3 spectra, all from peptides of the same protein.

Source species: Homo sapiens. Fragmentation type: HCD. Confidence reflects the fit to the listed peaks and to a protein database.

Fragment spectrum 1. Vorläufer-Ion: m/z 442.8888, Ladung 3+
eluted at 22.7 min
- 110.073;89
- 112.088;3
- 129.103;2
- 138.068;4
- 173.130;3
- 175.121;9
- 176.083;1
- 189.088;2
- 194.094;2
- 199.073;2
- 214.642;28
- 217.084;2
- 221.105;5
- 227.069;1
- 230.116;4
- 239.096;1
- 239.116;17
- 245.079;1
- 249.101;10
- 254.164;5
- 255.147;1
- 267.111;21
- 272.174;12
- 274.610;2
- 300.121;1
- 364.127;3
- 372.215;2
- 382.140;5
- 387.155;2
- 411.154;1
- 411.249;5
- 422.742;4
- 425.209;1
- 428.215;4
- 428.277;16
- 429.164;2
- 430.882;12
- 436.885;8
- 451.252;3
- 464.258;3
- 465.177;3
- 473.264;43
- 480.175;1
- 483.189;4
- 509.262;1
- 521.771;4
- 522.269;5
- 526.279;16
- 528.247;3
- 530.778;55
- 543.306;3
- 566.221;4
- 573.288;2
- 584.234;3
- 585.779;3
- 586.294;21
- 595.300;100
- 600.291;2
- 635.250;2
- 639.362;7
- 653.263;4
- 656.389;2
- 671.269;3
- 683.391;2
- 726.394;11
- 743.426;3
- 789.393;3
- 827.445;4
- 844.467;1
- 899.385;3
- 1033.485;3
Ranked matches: {"HEDTTSLDRPR": "99%"}
What each peak is: 175.121 is y1, 272.174 is y2, 428.277 is y3, 214.642 is y3²⁺, 543.306 is y4, 656.389 is y5, 743.426 is y6, 372.215 is y6²⁺, 844.467 is y7, 422.742 is y7²⁺, 473.264 is y8²⁺, 530.778 is y9²⁺, 595.300 is y10²⁺, 267.111 is b2, 382.140 is b3, 483.189 is b4, 584.234 is b5, 671.269 is b6, 899.385 is b8, 528.247 is b9²⁺, 254.164 is y2-H2O, 255.147 is y2-NH3, 411.249 is y3-NH3, 526.279 is y4-NH3, 639.362 is y5-NH3, 726.394 is y6-NH3, 827.445 is y7-NH3, 464.258 is y8-H2O²⁺, 521.771 is y9-H2O²⁺, 522.269 is y9-NH3²⁺, 586.294 is y10-H2O²⁺, 249.101 is b2-H2O, 364.127 is b3-H2O, 465.177 is b4-H2O, 566.221 is b5-H2O, 653.263 is b6-H2O, 239.116 is a2, 436.885 is prec-H2O³⁺, 189.088 is int(TS), 199.073 is int(DT-H2O), 217.084 is int(DT), 227.069 is int(ED-H2O), 245.079 is int(ED), 110.073 is Imm-H, 112.088 is Imm-R-NH3

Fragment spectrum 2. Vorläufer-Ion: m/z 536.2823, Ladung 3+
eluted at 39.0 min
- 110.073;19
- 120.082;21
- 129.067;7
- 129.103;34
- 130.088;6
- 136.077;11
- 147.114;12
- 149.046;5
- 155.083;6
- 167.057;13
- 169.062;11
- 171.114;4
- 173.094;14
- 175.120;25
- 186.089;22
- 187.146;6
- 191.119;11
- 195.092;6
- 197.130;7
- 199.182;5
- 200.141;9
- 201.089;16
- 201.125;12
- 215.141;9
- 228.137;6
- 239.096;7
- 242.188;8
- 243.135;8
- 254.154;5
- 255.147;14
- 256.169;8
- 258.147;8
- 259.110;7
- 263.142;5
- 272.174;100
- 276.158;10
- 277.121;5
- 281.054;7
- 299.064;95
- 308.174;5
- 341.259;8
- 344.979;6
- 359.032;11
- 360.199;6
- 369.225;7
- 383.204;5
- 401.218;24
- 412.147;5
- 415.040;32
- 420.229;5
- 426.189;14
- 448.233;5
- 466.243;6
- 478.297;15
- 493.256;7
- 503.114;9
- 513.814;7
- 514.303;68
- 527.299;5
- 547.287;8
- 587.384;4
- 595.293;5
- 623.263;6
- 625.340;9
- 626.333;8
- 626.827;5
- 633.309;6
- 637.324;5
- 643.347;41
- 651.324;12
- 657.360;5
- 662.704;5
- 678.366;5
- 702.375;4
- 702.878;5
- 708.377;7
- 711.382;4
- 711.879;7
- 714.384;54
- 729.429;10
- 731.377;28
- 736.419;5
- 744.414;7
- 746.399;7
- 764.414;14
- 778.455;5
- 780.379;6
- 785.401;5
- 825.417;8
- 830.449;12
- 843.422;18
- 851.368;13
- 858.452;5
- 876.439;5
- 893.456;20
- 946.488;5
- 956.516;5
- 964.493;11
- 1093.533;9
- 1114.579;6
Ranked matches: {"GQLGHGTLEAELEPR": "99%"}
What each peak is: 175.120 is y1, 272.174 is y2, 401.218 is y3, 514.303 is y4, 643.347 is y5, 714.384 is y6, 843.422 is y7, 956.516 is y8, 1114.579 is y10, 711.382 is y13²⁺, 186.089 is b2, 493.256 is b5, 651.324 is b7, 764.414 is b8, 893.456 is b9, 964.493 is b10, 1093.533 is b11, 255.147 is y2-NH3, 383.204 is y3-H2O, 625.340 is y5-H2O, 825.417 is y7-H2O, 702.375 is y13-H2O²⁺, 169.062 is b2-NH3, 746.399 is b8-H2O, 946.488 is b10-H2O, 736.419 is a8, 171.114 is int(LG), 173.094 is int(EA-CO), 187.146 is int(TL-CO), 197.130 is int(TL-H2O), 201.089 is int(EA), 215.141 is int(TL), 243.135 is int(LE), 308.174 is int(LGH), 110.073 is Imm-H, 702.878 is y13-H2O²⁺ 13C, 711.879 is y13²⁺ 13C

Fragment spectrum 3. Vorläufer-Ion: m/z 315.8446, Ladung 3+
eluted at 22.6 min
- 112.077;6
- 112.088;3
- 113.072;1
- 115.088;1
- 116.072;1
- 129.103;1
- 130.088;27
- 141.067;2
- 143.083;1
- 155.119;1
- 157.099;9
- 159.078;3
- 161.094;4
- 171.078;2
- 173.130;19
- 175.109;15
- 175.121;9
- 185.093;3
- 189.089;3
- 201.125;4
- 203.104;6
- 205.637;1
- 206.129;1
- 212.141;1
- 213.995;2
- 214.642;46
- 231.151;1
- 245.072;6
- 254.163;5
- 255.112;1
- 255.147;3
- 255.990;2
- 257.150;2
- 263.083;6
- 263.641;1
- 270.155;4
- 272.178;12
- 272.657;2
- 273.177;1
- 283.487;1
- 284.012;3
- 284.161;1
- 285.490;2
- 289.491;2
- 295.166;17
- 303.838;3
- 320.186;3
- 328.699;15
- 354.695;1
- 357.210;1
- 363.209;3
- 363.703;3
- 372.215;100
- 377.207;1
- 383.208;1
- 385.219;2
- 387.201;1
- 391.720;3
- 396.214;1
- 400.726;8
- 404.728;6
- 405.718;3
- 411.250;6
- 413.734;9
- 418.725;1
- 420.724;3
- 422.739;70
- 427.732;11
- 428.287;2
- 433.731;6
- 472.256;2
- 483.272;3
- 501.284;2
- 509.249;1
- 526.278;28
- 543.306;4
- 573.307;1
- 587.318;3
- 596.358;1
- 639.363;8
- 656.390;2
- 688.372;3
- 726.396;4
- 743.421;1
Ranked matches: {"TTSLDRPR": "99%"}
What each peak is: 175.121 is y1, 272.178 is y2, 214.642 is y3²⁺, 543.306 is y4, 656.390 is y5, 328.699 is y5²⁺, 743.421 is y6, 372.215 is y6²⁺, 422.739 is y7²⁺, 203.104 is b2, 254.163 is y2-H2O, 255.147 is y2-NH3, 411.250 is y3-NH3, 206.129 is y3-NH3²⁺, 526.278 is y4-NH3, 263.641 is y4-NH3²⁺, 639.363 is y5-NH3, 320.186 is y5-NH3²⁺, 726.396 is y6-NH3, 363.209 is y6-H2O²⁺, 363.703 is y6-NH3²⁺, 413.734 is y7-H2O²⁺, 185.093 is b2-H2O, 175.109 is a2, 161.094 is int(TS-CO), 171.078 is int(TS-H2O), 173.130 is int(SL-CO), 189.089 is int(TS), 201.125 is int(SL), 472.256 is int(SLDR), 112.088 is Imm-R-NH3

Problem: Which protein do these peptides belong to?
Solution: RCC1 domain-containing protein 1 (RCCD1, A6NED2).

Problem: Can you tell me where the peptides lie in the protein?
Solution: GQLGHGTLEAELEPR (188-202), HEDTTSLDRPR (334-344), TTSLDRPR (337-344).

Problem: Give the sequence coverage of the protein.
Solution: They cover 26 of 376 residues (7%).